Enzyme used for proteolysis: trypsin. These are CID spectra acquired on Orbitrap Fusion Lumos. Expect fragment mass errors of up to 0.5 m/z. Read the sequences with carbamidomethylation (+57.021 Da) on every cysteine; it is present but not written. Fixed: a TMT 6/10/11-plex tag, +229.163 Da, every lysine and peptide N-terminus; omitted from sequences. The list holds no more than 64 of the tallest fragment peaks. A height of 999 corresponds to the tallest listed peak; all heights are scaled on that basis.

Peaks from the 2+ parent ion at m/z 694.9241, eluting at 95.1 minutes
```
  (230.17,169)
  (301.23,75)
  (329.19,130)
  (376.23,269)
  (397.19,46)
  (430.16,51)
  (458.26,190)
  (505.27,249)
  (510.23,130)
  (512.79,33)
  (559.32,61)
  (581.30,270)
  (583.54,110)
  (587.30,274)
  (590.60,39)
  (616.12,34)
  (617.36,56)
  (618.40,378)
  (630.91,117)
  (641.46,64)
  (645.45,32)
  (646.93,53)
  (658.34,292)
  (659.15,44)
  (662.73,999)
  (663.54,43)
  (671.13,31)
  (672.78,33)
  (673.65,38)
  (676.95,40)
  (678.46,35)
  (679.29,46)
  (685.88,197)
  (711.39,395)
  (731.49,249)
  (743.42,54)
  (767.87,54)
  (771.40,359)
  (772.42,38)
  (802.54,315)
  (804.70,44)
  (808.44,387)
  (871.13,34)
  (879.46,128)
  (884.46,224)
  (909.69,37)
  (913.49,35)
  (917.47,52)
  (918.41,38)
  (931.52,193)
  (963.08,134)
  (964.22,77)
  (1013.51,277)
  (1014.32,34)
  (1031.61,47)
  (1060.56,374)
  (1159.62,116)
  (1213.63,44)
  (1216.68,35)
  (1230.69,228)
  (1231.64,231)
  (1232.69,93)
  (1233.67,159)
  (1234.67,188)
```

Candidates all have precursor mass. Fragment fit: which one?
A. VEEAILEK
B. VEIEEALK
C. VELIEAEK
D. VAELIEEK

Choice A, VEEAILEK. The counts of b and y ions that match are 14 for A, 6 for B, 8 for C and 6 for D.

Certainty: 99%
Interpreted peaks: 301.23 [a(1)+], 329.19 [b(1)+], 376.23 [y(1)+], 430.16 [a(2)+], 458.26 [b(2)+], 505.27 [y(2)+], 559.32 [a(3)+], 587.30 [b(3)+], 618.40 [y(3)+], 658.34 [b(4)+], 659.15 [b(4)+ M+1], 685.88 [precursor-H2O++], 731.49 [y(4)+], 743.42 [a(5)+], 771.40 [b(5)+], 772.42 [b(5)+ M+1], 802.54 [y(5)+], 884.46 [b(6)+], 913.49 [y(6)-H2O+], 931.52 [y(6)+], 1013.51 [b(7)+], 1014.32 [b(7)+ M+1], 1060.56 [y(7)+]